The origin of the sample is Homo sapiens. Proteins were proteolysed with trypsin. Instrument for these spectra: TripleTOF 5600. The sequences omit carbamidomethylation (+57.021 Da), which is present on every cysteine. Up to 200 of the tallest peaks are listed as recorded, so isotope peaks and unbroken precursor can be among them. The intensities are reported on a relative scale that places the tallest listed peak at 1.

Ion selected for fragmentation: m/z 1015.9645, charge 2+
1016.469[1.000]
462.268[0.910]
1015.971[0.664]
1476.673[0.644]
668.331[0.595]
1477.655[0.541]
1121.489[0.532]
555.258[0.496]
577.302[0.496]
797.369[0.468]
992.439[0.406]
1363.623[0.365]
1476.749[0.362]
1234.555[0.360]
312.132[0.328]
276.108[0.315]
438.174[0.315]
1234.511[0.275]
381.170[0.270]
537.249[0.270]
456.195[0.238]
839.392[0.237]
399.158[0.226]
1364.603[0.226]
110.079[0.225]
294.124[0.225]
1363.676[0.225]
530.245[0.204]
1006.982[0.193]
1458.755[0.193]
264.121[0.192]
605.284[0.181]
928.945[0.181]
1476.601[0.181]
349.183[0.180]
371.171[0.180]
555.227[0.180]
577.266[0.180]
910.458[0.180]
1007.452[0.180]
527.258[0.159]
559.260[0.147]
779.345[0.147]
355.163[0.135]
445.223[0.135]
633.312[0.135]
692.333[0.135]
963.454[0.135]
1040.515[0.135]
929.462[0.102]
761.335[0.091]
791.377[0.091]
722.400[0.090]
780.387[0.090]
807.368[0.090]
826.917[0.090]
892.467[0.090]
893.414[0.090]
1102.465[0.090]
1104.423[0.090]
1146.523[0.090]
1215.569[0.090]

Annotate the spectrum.
y_3 349.183
y_4 462.268
y_5 577.302
y_6 692.333
y_7 791.377
y_10 1121.489
y_12 1363.623
b_3 312.132
b_4 399.158
b_6 555.258
b_7 668.331
b_8 797.369
b_9 910.458
b_11++ 577.266
b_18++ 928.945
y_18-H2O++ 963.454
b_3-H2O 294.124
b_5-H2O 438.174
b_6-H2O 537.249
b_9-H2O 892.467
a_6 527.258
prec-H2O++ 1006.982
prec-NH3++ 1007.452

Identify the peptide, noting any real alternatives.
SSHSGVLEIENSVDDLSSR 99%